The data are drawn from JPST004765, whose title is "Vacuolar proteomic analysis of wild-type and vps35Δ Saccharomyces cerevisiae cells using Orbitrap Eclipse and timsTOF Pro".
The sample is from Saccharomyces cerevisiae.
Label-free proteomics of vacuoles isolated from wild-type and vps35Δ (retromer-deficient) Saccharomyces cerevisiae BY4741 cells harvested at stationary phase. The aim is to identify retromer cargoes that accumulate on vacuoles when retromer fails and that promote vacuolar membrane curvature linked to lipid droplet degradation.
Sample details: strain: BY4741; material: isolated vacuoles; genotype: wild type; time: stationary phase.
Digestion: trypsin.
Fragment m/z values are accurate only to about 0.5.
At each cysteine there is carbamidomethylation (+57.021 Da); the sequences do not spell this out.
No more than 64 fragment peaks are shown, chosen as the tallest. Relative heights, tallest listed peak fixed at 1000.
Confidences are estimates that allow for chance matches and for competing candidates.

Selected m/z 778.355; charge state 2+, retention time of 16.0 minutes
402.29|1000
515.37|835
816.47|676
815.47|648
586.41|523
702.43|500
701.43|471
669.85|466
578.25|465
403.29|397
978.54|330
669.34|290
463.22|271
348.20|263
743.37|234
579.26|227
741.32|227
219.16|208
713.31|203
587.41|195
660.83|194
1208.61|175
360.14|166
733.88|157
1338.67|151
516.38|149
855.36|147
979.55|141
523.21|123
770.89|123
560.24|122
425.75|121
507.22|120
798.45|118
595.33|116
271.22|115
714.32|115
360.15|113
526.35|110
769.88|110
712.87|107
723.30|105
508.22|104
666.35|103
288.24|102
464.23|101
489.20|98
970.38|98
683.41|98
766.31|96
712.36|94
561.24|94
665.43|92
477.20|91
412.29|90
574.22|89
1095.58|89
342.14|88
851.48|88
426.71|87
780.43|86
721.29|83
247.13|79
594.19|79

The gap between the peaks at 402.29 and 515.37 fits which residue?
For a gap of 113.08, the match is leucine or isoleucine (L/I), with residue mass 113.08.

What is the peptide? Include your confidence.
#1 AFEDDYNDAINIR	0.99

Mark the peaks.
{"y2+": 288.24, "y3+": 402.29, "y4+": 515.37, "y5+": 586.41, "y6+": 701.43, "y7+": 815.47, "y8+": 978.54, "y10+": 1208.61, "y11++": 669.34, "b2+": 219.16, "b3+": 348.20, "b4+": 463.22, "b5+": 578.25, "b6+": 741.32, "b7+": 855.36, "b8+": 970.38, "y2-NH3+": 271.22, "y6-H2O+": 683.41, "y7-NH3+": 798.45, "b5-H2O+": 560.24, "b6-H2O+": 723.30, "a6+": 713.31, "b4+ isotope": 464.23, "y4+ isotope": 516.38, "b5+ isotope": 579.26, "y5+ isotope": 587.41, "y8+ isotope": 979.55}

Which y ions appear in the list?
y2, y3, y4, y5, y6, y7, y8, y10 and y11.

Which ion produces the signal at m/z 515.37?
m/z 515.37 represents y4+, namely the last 4 residues (INIR), charge 1+.

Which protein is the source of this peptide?
Ypt/Rab-type GTPase YPT7 (YPT7, P32939), residues 186 to 198.

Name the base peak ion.
The identity of the m/z 402.29 peak is y3+: the last 3 residues (NIR), charge 1+.